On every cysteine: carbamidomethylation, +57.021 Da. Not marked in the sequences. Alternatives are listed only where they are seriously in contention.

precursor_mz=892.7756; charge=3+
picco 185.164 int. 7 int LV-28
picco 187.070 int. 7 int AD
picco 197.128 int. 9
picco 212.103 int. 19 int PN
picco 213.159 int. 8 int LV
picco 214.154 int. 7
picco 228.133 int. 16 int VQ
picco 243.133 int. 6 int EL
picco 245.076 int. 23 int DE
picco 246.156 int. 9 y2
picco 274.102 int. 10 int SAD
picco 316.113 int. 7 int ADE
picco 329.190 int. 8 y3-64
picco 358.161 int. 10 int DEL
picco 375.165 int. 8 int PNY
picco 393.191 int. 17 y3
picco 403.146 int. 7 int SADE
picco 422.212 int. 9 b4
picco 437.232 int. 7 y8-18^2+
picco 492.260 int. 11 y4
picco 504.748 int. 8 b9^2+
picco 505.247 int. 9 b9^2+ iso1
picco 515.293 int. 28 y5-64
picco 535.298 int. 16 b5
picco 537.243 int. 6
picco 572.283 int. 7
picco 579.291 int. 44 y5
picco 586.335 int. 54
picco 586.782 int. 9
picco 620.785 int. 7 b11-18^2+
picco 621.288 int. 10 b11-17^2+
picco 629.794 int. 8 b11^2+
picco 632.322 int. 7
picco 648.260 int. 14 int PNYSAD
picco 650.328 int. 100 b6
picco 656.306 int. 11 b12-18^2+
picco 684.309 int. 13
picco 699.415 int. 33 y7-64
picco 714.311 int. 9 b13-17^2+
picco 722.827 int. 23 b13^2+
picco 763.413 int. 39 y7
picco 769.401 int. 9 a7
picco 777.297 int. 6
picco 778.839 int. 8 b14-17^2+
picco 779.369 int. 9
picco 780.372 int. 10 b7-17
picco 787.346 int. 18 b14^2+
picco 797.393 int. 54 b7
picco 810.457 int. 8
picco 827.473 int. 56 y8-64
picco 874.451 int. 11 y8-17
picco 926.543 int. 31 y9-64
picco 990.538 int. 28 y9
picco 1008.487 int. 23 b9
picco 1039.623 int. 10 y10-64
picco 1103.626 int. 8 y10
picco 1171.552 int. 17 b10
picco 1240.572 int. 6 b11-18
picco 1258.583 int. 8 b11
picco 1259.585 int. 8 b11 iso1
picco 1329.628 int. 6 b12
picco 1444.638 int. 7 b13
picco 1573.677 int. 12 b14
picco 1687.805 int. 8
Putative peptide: IGNHIDFPNYSADELVQIASVM(ox)AR (firm)
Molecular formula: C117H182N32O38S; Calculated monoisotopic mass: 2675.3014 Da; Matched intensity: 86%; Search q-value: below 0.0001; Protein match: AAA+ ATPase domain-containing protein (PHATRDRAFT_42728, B7FPB9); Protein positions: 389-412; Species: Phaeodactylum tricornutum; Measured neutral mass: 2675.305 Da; Order taken from the database: I1-H4, P8-N9, V16-Q17, I18-A19, A23-R24

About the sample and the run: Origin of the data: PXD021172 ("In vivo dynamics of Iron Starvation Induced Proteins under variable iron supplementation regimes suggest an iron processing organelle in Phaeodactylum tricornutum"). This sample is of Phaeodactylum tricornutum origin. Conditions of this sample: material: cells. Enzyme used for proteolysis: trypsin. Instrument used: Q Exactive Plus.